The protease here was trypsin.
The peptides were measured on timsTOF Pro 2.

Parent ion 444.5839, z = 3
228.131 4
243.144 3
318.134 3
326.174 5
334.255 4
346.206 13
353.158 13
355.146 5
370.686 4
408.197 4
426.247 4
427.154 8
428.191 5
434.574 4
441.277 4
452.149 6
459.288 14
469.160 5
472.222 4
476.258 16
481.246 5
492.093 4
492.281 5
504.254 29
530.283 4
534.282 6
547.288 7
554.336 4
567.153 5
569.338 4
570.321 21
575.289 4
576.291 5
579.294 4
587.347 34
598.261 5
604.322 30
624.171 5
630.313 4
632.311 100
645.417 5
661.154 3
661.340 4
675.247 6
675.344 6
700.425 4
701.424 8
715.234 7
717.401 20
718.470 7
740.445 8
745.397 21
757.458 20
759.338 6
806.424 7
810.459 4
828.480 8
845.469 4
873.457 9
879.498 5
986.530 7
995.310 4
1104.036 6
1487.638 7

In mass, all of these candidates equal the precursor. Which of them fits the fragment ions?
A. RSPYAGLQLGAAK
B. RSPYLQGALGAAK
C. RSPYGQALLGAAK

The peptide is RSPYAGLQLGAAK (A). How many b and y ions match? 12 for A, 8 for B and 6 for C.

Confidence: confident, 99%
Fragment assignments:
m/z 632.31: b6
m/z 587.35: y6
m/z 504.25: b4
m/z 570.32: y6-NH3
m/z 745.40: b7
m/z 717.40: a7
m/z 757.46: y8
m/z 476.26: a4
m/z 459.29: y5
m/z 346.21: y4
m/z 873.46: b8
m/z 828.48: y9
m/z 986.53: b9
m/z 700.43: y7
m/z 575.29: b5